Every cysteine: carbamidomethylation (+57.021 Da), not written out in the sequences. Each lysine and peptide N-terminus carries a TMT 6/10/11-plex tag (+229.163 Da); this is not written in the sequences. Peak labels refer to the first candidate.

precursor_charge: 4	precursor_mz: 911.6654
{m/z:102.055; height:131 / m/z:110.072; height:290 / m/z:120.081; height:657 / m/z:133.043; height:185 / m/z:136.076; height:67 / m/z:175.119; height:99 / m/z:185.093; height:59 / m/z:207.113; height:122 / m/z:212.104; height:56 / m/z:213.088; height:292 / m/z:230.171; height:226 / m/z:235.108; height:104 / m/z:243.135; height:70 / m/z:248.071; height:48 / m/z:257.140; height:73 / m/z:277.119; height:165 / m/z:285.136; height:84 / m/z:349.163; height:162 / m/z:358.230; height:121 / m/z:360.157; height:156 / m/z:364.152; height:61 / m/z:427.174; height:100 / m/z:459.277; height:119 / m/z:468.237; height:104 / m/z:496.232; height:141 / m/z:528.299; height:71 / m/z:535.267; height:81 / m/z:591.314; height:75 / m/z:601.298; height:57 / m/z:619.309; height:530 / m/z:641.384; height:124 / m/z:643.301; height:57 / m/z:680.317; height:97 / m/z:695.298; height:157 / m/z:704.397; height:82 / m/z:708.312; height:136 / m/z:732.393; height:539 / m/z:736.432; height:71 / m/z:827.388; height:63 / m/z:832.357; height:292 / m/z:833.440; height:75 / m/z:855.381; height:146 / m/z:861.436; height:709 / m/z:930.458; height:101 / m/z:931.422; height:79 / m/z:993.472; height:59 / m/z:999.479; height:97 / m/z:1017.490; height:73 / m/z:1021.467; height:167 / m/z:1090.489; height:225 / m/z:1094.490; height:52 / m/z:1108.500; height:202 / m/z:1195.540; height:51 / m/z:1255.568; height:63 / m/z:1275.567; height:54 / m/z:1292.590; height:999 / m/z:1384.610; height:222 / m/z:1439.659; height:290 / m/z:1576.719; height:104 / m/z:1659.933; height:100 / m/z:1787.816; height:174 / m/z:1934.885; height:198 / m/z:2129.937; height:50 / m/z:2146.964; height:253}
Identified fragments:
* 1292.59 = y10
* 861.44 = b5
* 120.08 = imm(F)
* 732.39 = b4
* 619.31 = b3
* 213.09 = internal PD
* 832.36 = y6
* 1439.66 = y11
* 110.07 = imm(H)
* 2146.96 = y17
* 230.17 = tag ion
* 1090.49 = b7-H2O
* 1384.61 = b9
* 1108.50 = b7
* 1934.89 = y15
* 133.04 = imm(C(cam))
* 1787.82 = y14
* 1021.47 = b6
* 277.12 = internal FE
* 349.16 = internal PNH
* 695.30 = y5
* 360.16 = internal PDF
* 496.23 = internal FPNH
* 708.31 = internal PDFPNH
* 102.06 = imm(E)
* 207.11 = internal SF-CO
* 358.23 = b1
* 459.28 = b2
* 1576.72 = y12
* 235.11 = internal SF
* 175.12 = y1
* 285.14 = internal HF
* 704.40 = a4
* 535.27 = y4
* 931.42 = y7
* 833.44 = a5
* 591.31 = a3
* 257.14 = internal HF-CO
* 243.14 = internal LE
* 136.08 = imm(Y)
* 1255.57 = b8
* 364.15 = internal SFE
* 993.47 = a6
* 185.09 = internal PD-CO
* 601.30 = b3-H2O
* 212.10 = internal PN
* 1094.49 = y8
* 1195.54 = y9
* 2129.94 = y17-NH3
* 248.07 = internal CS
Possible sequences:
  QTCLECSFEIPDFPNHFPTYVHCSLCR (confidence 99%)
PTMs: only the fixed ones | Backbone bonds with an ion: 22 of 26 | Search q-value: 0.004 | Protein match: Pogo transposable element with ZNF domain (POGZ, Q7Z3K3) | Residues: 751-777 | Protein's organism: Homo sapiens | Neutral mass: 3642.632 Da

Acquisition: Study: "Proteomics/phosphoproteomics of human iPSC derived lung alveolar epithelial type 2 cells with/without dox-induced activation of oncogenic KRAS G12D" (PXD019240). The sample was prepared from Homo sapiens. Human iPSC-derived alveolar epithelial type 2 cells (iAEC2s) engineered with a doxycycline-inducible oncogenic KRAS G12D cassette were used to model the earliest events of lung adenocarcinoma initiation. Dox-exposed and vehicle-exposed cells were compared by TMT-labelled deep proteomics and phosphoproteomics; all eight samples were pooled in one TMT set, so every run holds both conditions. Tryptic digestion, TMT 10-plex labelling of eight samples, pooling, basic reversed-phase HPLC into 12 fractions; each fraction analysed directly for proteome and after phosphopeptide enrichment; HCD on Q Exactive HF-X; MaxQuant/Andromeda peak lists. The sample: strain: iPSC line with NKX2-1 GFP and SFTPC tdTomato reporters; material: iPSC-derived alveolar epithelial type 2 cells; genotype: doxycycline-inducible KRAS G12D in AAVS1; extract: whole proteome; tmt mix: doxycycline vs vehicle. The protease here was trypsin. Instrument | Q Exactive HF-X. These are deconvoluted peaks, so an ion of higher charge, the precursor included, can appear at its 1+ m/z.